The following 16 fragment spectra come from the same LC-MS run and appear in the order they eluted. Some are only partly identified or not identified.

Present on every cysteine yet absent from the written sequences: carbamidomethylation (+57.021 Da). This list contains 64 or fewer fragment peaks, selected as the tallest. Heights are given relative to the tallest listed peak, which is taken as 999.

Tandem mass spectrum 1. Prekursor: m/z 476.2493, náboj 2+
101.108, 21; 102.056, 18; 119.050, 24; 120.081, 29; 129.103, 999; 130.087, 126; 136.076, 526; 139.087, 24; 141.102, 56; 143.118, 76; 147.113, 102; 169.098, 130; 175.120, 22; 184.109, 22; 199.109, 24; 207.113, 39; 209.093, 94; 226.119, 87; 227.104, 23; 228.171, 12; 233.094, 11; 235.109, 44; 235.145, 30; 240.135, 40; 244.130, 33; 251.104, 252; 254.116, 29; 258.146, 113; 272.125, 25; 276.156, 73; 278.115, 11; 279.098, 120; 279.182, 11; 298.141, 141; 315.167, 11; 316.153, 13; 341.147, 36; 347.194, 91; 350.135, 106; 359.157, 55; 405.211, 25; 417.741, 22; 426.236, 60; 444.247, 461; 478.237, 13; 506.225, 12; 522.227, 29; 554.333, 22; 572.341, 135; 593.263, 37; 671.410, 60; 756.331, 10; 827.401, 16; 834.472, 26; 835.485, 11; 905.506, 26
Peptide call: AVYNVSNGK (prob. 55%); else RTFEAAEK (prob. 10%)
Interpreted peaks for the first candidate:
101.108: Imm-K
129.103: y1-H2O+
130.087: y1-NH3+
136.076: Imm-Y
143.118: a2+
147.113: y1+
244.130: y5-NH3++
405.211: y4+
Probably co-isolated: DKDYAYVKPAEK (3+), giving y2+ 276.156, y3+ 347.194, b3+ 359.157, y4+ 444.247, y5+ 572.341, y6+ 671.410, y7+ 834.472, y8+ 905.506

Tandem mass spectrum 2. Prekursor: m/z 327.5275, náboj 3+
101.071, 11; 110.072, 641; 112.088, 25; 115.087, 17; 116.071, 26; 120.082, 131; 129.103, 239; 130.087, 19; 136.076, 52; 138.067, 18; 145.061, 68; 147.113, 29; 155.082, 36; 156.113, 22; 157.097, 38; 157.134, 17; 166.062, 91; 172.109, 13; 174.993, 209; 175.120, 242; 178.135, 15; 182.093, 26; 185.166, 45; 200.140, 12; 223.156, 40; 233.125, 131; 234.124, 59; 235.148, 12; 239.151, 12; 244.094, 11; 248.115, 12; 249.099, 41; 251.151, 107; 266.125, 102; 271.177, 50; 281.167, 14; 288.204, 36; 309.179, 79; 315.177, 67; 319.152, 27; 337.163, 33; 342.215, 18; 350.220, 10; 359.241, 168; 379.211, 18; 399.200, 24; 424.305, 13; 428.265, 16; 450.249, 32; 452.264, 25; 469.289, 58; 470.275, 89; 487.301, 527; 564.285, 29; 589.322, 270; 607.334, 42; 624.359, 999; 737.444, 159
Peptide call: SGVIHQALR (prob. 99%)
Chemical formula: C42H73N15O12 | From protein: Glutamate racemase (murI, A0A0B7GWP5)
Interpreted peaks:
101.071: Imm-Q
110.072: Imm-H
112.088: Imm-R-NH3
129.103: int. GV-CO
145.061: b2+
157.097: int. GV
175.120: y1+
223.156: int. IH-CO
251.151: int. IH
266.125: int. HQ
271.177: y2-NH3+
288.204: y2+
337.163: int. HQA
342.215: y3-NH3+
350.220: int. VIH
359.241: y3+
379.211: int. IHQ
450.249: int. IHQA
469.289: y4-H2O+
470.275: y4-NH3+
487.301: y4+
607.334: y5-NH3+
624.359: y5+
737.444: y6+

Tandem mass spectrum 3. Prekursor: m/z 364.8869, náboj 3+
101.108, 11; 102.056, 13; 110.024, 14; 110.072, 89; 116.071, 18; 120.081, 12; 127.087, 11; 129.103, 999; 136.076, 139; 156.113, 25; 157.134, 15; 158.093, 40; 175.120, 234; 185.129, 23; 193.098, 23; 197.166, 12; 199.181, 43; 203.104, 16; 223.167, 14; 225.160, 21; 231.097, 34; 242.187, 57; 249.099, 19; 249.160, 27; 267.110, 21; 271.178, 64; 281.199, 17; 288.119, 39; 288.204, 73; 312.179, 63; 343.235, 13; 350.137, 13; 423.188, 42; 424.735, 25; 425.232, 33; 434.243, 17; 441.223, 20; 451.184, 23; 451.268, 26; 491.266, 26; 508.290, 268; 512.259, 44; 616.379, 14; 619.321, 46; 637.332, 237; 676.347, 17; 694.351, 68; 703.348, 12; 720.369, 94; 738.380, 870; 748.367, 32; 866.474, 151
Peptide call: ILKTEGYIR (prob. 99%)
Chemical formula: C50H85N13O14 | From protein: Small ribosomal subunit protein uS8 (rpsH, A0A0B7GXN3)
Interpreted peaks:
101.108: Imm-K
102.056: Imm-E
136.076: Imm-Y
158.093: y1-NH3+
175.120: y1+
199.181: a2+
203.104: int. TE-CO
231.097: int. TE
242.187: int. LK
271.178: y2-NH3+
288.119: int. TEG
288.204: y2+
343.235: int. LKT
350.137: int. EGY
424.735: y7-H2O++
425.232: y7-NH3++
434.243: y3-NH3+
451.184: int. TEGY
451.268: y3+
491.266: y4-NH3+
508.290: y4+
619.321: y5-H2O+
637.332: y5+
720.369: y6-H2O+
738.380: y6+
866.474: y7+

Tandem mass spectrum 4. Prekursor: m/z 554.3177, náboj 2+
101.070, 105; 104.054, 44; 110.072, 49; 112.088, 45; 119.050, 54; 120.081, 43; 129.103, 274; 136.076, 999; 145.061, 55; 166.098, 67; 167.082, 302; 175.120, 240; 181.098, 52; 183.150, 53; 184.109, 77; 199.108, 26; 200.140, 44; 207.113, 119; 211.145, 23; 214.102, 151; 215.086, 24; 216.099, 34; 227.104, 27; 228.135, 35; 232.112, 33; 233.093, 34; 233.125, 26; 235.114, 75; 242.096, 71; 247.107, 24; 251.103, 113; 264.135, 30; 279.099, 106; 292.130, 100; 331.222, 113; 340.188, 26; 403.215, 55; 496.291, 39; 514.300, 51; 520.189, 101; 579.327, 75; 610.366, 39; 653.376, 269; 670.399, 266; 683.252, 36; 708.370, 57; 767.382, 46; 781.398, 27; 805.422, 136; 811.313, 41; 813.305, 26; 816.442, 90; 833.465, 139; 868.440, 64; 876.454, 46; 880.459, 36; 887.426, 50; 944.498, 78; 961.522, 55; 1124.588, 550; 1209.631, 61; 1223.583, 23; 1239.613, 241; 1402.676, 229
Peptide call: VKVGGFLMEK (prob. 90%)
Chemical formula: C51H86N12O13S | From protein: Phosphoglycerate kinase (pgk, A0A0B7GTT2)
Interpreted peaks:
104.054: Imm-M
120.081: Imm-F
129.103: y1-H2O+
211.145: b2-NH3+
781.398: y7+
880.459: y8+
944.498: b9-NH3+
961.522: b9+
Probably co-isolated: QMYDYQYPIERR (3+), giving y1+ 175.120, y2+ 331.222, y5+ 670.399, y6+ 833.465, y8+ 1124.588, y9+ 1239.613, y10+ 1402.676

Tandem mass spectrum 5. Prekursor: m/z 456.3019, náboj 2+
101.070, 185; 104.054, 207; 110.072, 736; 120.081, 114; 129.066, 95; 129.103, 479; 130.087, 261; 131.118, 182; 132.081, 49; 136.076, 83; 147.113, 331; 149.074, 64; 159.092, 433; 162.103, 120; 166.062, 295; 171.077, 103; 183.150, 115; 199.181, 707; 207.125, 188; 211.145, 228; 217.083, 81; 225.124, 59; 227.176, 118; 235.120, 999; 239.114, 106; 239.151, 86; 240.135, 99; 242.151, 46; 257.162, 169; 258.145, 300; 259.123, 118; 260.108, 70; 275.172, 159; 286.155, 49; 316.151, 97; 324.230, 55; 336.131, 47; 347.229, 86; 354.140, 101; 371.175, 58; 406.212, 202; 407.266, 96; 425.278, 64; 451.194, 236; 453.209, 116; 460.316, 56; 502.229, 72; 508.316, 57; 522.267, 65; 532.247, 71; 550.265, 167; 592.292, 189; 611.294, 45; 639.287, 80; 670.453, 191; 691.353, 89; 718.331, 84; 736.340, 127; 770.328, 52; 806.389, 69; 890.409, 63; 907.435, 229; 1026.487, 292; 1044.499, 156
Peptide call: IQPLITVK (prob. 90%)
Chemical formula: C43H78N10O11 | From protein: Flagellar secretion chaperone FliS (fliS, A0A0B7GW61)
Interpreted peaks:
101.070: Imm-Q
129.103: y1-H2O+
130.087: y1-NH3+
147.113: y1+
225.124: b2-NH3+
242.151: b2+
347.229: y3+
460.316: y4+
670.453: y6+
Probably co-isolated: ILPHTDVWMQK (3+), giving b2+ 227.176, y2+ 275.172, b3+ 324.230, y3+ 406.212, y4+ 592.292, y6+ 806.389, y7+ 907.435, y8+ 1044.499

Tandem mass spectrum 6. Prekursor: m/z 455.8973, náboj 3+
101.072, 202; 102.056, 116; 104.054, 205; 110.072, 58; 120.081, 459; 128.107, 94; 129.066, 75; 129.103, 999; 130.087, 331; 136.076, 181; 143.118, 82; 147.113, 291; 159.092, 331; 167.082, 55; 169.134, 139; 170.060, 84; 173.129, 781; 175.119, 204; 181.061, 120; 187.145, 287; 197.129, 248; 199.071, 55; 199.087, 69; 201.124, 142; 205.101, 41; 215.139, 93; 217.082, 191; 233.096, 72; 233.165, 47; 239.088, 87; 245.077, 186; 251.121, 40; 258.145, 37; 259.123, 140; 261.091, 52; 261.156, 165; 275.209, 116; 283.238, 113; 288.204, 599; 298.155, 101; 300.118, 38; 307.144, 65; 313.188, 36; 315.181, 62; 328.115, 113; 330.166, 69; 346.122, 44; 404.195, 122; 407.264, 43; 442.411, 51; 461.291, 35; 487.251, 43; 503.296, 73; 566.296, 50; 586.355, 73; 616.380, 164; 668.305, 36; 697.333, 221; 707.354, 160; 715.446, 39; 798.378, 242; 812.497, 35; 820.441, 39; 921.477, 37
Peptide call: TVDETIDMWKK (prob. 99%)
Chemical formula: C60H96N14O20S | From protein: Sugar ABC transporter substrate-binding protein (FUT82_05780, A0AAE6M7A2)
Interpreted peaks:
102.056: Imm-E
104.054: Imm-M
129.103: y1-H2O+
130.087: y1-NH3+
147.113: y1+
159.092: Imm-W
173.129: a2+
201.124: b2+
275.209: y2+
330.166: int. TID
461.291: y3+
707.354: y5+
820.441: y6+
921.477: y7+

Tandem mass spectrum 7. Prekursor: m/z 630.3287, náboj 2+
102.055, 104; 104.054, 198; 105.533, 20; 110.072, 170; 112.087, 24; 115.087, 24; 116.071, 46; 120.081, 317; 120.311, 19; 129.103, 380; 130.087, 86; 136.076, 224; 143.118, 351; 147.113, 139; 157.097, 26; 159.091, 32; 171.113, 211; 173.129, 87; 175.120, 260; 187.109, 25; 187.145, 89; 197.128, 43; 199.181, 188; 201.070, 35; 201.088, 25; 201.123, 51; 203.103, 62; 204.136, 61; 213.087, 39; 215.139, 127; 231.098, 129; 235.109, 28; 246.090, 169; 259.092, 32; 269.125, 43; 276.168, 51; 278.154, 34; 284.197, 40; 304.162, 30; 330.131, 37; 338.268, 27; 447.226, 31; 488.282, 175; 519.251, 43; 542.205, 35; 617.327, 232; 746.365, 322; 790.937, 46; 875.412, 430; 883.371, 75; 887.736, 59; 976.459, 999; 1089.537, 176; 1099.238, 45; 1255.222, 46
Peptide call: GLITEEEALER (prob. 99%)
Chemical formula: C53H90N14O21
Interpreted peaks:
102.055: Imm-E
112.087: Imm-R-NH3
143.118: a2+
171.113: b2+
175.120: y1+
187.145: int. IT-CO
197.128: int. IT-H2O
201.088: int. EA
203.103: int. TE-CO
213.087: int. TE-H2O
215.139: int. IT
231.098: int. TE
259.092: int. EE
284.197: b3+
304.162: y2+
330.131: int. EEA
488.282: y4+
617.327: y5+
746.365: y6+
875.412: y7+
976.459: y8+
1089.537: y9+

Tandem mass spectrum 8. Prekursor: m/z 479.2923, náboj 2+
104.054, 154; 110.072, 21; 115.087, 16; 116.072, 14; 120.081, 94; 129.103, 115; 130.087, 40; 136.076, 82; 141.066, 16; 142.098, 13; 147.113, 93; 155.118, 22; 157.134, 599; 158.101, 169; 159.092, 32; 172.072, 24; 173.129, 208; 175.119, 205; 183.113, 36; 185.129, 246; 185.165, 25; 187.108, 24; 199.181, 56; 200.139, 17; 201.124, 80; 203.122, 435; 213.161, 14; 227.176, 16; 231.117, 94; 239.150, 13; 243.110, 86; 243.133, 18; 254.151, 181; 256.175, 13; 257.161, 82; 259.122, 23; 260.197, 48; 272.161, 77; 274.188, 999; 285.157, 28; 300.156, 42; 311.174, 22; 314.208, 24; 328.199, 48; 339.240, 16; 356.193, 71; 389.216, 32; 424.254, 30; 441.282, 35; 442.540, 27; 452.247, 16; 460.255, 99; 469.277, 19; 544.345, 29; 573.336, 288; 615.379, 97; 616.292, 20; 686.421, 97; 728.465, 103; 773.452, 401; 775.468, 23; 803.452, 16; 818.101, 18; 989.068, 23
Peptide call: ALSLIADVR (prob. 99%)
Chemical formula: C42H76N12O13 | From protein: ABC transporter ATP-binding protein (lolD, A0A0B7GVN0)
Interpreted peaks:
157.134: a2+
173.129: int. LS-CO
175.119: y1+
183.113: int. LS-H2O
185.129: b2+
199.181: int. LI-CO
201.124: int. LS
227.176: int. LI
254.151: b3-H2O+
257.161: y2-NH3+
272.161: b3+
274.188: y2+
300.156: int. IAD
314.208: int. LSL
389.216: y3+
460.255: y4+
573.336: y5+
686.421: y6+
773.452: y7+

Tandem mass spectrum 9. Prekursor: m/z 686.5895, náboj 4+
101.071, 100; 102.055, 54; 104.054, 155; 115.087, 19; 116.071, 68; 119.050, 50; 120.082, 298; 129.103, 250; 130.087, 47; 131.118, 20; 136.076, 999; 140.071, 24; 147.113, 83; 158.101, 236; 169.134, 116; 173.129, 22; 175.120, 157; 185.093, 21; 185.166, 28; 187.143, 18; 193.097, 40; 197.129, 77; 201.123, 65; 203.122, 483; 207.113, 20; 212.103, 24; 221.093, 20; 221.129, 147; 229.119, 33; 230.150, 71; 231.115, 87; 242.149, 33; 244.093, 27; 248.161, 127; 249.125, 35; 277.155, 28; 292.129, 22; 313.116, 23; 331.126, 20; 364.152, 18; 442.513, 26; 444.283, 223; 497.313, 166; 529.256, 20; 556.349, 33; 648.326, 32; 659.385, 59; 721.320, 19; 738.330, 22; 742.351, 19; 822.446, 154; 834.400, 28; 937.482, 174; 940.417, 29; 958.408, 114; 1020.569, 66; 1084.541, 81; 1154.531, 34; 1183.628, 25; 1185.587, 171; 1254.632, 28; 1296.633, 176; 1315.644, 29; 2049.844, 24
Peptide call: YGYTKETDPVYLQTFDYNELKR (prob. 90%)
Chemical formula: C126H183N29O40 | From protein: glycerophosphodiester phosphodiesterase (glpQ, A0AAE6IW36)
Interpreted peaks:
101.071: Imm-Q
102.055: Imm-E
120.082: Imm-F
136.076: Imm-Y
169.134: int. PV-CO
175.120: y1+
193.097: a2+
197.129: int. PV
221.093: b2+
221.129: int. TF-CO
230.150: int. TK
242.149: int. LQ
244.093: int. NE
249.125: int. TF
277.155: int. YL
364.152: int. TFD
648.326: y10-H2O++
659.385: y5+
742.351: b6+
822.446: y6+
937.482: y7+
940.417: b8-H2O+
958.408: b8+
1084.541: y8+
1154.531: b10+
1185.587: y9+
1296.633: y10-NH3+

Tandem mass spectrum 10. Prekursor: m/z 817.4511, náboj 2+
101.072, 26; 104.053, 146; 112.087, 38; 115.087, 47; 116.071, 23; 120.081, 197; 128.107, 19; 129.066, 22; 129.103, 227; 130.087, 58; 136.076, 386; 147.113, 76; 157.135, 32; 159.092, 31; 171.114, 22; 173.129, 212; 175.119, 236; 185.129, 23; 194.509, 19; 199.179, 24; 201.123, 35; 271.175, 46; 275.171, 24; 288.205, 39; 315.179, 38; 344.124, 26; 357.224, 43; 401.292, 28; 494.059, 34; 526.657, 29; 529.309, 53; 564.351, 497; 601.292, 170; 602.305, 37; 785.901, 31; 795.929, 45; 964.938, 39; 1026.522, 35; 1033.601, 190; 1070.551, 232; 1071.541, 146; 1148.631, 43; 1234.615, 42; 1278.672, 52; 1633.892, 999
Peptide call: TVREDGALIDYLLR (prob. 99%)
Chemical formula: C72H120N20O23 | From protein: Flavin-dependent thymidylate synthase (thyX, A0AAE6IWR5)
Interpreted peaks:
101.072: int. GA-CO
112.087: Imm-R-NH3
129.066: int. GA
136.076: Imm-Y
157.135: int. AL-CO
173.129: a2+
175.119: y1+
185.129: int. AL
201.123: b2+
271.175: y2-NH3+
288.205: y2+
357.224: b3+
401.292: y3+
564.351: y4+
601.292: b5+
1033.601: y9+
1070.551: b10+
1148.631: y10+
1633.892: precursor+

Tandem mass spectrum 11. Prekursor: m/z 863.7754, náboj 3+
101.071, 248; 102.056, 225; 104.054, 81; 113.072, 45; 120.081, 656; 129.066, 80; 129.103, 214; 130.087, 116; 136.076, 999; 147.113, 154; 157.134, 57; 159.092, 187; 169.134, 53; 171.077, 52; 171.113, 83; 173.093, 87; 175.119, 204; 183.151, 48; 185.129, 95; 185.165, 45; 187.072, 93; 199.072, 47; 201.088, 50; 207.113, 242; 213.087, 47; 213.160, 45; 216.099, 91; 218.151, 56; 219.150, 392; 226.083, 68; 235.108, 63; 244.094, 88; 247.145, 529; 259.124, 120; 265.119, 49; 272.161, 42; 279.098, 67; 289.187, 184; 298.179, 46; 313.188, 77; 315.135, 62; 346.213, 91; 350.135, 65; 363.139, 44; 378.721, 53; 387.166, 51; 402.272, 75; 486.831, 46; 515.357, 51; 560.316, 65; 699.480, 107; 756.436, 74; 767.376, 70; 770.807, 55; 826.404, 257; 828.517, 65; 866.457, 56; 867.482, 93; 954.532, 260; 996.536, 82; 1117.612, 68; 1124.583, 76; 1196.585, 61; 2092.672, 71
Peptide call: VFVLAGDGEMQEGQNWEALLLAAK (prob. 90%)
Chemical formula: C116H181N29O36S | From protein: Transketolase (FUT82_14175, A0A0B7GWV7)
Interpreted peaks:
101.071: Imm-Q
102.056: Imm-E
104.054: Imm-M
120.081: Imm-F
129.103: y1-H2O+
130.087: y1-NH3+
147.113: y1+
159.092: Imm-W
218.151: y2+
219.150: a2+
244.094: int. AGD
247.145: b2+
272.161: y3-NH3+
289.187: y3+
346.213: b3+
387.166: int. WEA
402.272: y4+
515.357: y5+
699.480: y7+
828.517: y8+

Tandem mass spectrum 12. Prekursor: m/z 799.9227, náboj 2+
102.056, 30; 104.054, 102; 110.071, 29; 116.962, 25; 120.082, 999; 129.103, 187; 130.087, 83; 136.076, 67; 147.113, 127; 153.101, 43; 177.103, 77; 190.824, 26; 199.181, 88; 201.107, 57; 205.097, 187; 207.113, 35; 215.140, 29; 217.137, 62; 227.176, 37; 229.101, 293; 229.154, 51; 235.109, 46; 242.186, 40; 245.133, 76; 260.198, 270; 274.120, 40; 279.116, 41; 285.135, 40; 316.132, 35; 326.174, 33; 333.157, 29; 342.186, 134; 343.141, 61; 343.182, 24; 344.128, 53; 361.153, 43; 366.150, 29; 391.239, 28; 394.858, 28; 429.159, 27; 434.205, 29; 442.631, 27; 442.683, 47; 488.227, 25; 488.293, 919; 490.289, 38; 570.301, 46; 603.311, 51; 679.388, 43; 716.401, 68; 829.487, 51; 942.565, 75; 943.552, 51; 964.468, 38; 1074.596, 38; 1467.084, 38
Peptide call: FGSSFMLIIDPMLK (prob. 99%)
Chemical formula: C75H119N15O19S2 | From protein: Alcohol dehydrogenase, iron-dependent (FUT82_01120, A0A0B7GWS6)
Interpreted peaks:
104.054: Imm-M
120.082: Imm-F
129.103: y1-H2O+
130.087: y1-NH3+
147.113: y1+
177.103: a2+
199.181: int. LI-CO
201.107: int. PM-CO
205.097: b2+
207.113: int. SF-CO
217.137: int. ML-CO
227.176: int. LI
229.101: int. PM
235.109: int. SF
242.186: y2-H2O+
245.133: int. ML
260.198: y2+
274.120: b3-H2O+
279.116: int. FM
326.174: int. IDP
342.186: int. PML
344.128: int. DPM
361.153: b4-H2O+
366.150: int. SFM
391.239: y3+
488.293: y4+
603.311: y5+
716.401: y6+
829.487: y7+
942.565: y8+

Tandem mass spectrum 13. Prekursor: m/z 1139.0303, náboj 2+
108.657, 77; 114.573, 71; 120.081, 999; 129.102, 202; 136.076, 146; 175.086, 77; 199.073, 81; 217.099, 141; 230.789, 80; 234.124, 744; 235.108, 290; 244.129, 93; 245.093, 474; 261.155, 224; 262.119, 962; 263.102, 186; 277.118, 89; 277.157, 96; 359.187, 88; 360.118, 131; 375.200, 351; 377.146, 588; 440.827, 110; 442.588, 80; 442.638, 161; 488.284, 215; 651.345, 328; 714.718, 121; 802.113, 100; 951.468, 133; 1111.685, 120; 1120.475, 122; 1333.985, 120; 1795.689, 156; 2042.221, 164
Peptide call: NFDFESGLTDTVNWYLNNK (prob. 90%)
Chemical formula: C103H145N25O34
Interpreted peaks:
120.081: Imm-F
129.102: y1-H2O+
136.076: Imm-Y
234.124: a2+
235.108: int. FD-CO
244.129: y2-NH3+
245.093: b2-NH3+
261.155: y2+
262.119: b2+
263.102: int. FD
277.118: int. FE
277.157: int. YL
360.118: b3-NH3+
375.200: y3+
377.146: b3+
488.284: y4+
651.345: y5+
951.468: y7+

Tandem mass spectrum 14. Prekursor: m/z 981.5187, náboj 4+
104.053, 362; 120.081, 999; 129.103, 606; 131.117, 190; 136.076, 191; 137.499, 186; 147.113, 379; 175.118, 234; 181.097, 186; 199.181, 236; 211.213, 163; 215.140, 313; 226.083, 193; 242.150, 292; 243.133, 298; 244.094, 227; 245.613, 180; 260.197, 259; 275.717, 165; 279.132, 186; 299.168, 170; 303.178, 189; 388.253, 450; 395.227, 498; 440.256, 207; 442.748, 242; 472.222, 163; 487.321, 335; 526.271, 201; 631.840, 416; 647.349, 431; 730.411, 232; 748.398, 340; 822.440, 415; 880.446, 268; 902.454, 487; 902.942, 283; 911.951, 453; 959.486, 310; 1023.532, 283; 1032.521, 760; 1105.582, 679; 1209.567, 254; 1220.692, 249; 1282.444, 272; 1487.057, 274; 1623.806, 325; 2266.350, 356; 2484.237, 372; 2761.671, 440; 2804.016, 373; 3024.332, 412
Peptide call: RVDYITGKEEVTTMPTIQLEDTALIDFINEVQLK (prob. 90%)
Chemical formula: C174H284N42O58S | From protein: 5'-nucleotidase, C-terminal domain protein (Modular protein) (FUT82_02800, A0A0B7GW18)
Interpreted peaks:
104.053: Imm-M
120.081: Imm-F
129.103: y1-H2O+
136.076: Imm-Y
147.113: y1+
260.197: y2+
388.253: y3+
487.321: y4+
647.349: b5+
730.411: y6+
748.398: b6+
902.454: b24+++
902.942: b16-NH3++
959.486: b17-NH3++
1023.532: b18-NH3++
1105.582: y9+
1623.806: b14+

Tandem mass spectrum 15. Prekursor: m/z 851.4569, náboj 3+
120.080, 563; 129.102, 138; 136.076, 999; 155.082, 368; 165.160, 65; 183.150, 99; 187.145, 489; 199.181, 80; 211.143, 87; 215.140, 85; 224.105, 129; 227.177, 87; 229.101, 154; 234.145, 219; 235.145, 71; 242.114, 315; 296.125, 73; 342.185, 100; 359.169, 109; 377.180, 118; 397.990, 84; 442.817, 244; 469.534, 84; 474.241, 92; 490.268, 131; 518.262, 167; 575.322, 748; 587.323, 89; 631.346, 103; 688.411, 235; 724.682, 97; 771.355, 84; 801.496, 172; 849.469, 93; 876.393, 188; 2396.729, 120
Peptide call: VYNNGPESFLLPGSYLILPMISK (prob. 60%)
Interpreted peaks:
120.080: Imm-F
129.102: y1-H2O+
136.076: Imm-Y
155.082: int. GP
183.150: int. LP-CO
199.181: int. LL-CO
211.143: int. LP
224.105: int. PGS-H2O
227.177: int. LL
229.101: int. PM
234.145: y2+
235.145: a2+
242.114: int. PGS
342.185: int. LPM
359.169: b3-H2O+
377.180: b3+
518.262: int. PGSYL
575.322: y5+
631.346: int. PGSYLI
688.411: y6+
801.496: y7+

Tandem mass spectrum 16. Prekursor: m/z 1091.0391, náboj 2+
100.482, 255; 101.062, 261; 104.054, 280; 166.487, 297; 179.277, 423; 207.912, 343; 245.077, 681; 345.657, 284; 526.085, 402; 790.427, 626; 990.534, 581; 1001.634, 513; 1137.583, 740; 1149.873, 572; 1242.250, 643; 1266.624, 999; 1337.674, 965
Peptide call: EDMLNQLAEFSLGIACTIR (prob. 60%)
Interpreted peaks:
104.054: Imm-M
245.077: b2+
790.427: y7+
990.534: y9+
1337.674: y12+

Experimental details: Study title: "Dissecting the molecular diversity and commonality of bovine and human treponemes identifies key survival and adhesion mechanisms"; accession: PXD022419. Proteins were proteolysed with trypsin. The instrument was Q Exactive.